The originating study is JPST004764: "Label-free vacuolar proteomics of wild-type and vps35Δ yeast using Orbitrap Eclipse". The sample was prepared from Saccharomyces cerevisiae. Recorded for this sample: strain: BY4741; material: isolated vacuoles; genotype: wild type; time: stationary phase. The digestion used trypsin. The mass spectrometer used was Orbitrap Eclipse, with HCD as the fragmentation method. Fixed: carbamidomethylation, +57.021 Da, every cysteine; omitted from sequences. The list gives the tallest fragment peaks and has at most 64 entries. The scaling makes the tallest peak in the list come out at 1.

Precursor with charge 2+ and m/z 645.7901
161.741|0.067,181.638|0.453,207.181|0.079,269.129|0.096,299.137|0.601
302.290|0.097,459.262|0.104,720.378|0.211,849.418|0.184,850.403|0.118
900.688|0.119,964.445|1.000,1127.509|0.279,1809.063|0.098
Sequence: YYDENFNLGR
Estimated confidence: 99%
Theoretical neutral mass: 1289.5677 Da
Error: -1.6 ppm
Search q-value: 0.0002
Peak annotations:
- a2, 299.137
- y4, 459.262
- y6, 720.378
- y7, 849.418
- y8, 964.445
- y9, 1127.509